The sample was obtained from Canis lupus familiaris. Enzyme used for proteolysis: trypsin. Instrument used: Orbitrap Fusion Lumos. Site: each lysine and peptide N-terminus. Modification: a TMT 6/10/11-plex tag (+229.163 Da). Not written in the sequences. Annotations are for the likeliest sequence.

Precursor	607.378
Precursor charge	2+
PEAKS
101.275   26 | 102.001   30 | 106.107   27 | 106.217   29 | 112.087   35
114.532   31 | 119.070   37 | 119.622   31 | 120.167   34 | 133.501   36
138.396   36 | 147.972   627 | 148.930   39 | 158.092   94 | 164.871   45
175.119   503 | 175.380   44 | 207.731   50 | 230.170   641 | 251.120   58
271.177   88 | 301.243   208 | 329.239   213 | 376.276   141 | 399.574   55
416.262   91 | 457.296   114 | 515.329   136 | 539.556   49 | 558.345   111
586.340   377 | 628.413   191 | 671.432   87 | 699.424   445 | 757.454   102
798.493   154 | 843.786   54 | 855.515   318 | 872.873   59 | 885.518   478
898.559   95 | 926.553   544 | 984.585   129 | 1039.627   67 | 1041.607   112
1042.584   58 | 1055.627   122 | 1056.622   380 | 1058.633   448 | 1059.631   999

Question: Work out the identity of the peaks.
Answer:
175.119,y1 +R
416.262,y4 +GAL
515.329,y5 +V
628.413,y6 +I
757.454,y7 +E
885.518,y8 +Q
329.239,b1 +V
457.296,b2 +Q
586.340,b3 +E
699.424,b4 +I
798.493,b5 +V
855.515,b6 +G
926.553,b7 +A
1039.627,b8 +L
158.092,y1-17
271.177,y2-17
301.243,a1
558.345,a3
671.432,a4
898.559,a7
112.087,R-17 immonium
230.170,intact tag

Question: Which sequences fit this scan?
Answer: VQEIVGALR
Estimated probability: 0.99

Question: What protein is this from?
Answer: 5'-nucleotidase (NT5C3B, A0A8P0SK90), residues 135 to 143 (not unique: other genes encoding it, 1).

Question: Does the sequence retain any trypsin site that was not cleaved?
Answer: Count: 0.

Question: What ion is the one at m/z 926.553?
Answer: m/z 926.553 is due to b7, that is, the first 7 residues (VQEIVGA), charge 1+.